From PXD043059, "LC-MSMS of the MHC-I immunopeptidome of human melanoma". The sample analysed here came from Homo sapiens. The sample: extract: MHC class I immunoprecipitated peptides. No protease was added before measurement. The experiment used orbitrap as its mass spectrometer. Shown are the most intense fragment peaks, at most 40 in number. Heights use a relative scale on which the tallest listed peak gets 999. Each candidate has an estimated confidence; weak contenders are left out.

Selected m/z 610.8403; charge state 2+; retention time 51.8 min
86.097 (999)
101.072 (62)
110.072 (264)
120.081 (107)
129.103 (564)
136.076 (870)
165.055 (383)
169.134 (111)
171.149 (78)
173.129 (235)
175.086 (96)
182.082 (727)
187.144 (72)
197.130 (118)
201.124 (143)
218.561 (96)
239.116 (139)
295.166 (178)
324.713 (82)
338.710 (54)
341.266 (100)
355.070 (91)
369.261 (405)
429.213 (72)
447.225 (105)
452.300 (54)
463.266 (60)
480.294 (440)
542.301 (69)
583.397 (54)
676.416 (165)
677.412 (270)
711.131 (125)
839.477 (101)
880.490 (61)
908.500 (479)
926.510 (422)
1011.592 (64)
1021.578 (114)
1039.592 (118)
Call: KITHPVYSLY
Match confidence: 0.99
Other candidates: none in contention
PTMs: none | Molecular formula: C59H89N13O15 | Calculated monoisotopic mass: 1219.6601 Da | Precursor error: +4.9 ppm | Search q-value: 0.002 | Observed mass: 1219.666 Da
Annotation: 86.097: imm. L/I | 136.076: imm. Y | 182.082: y1 | 908.500: b8-H2O | 480.294: b4 | 926.510: b8 | 110.072: imm. H | 173.129: int SL-CO | 295.166: y2 | 676.416: b6 | 201.124: int SL | 239.116: int TH | 197.130: int PV | 1039.592: b9 | 1021.578: b9-H2O | 169.134: int PV-CO | 447.225: int PVYS | 839.477: b7 | 463.266: b4-NH3 | 452.300: a4 | 338.710: b6++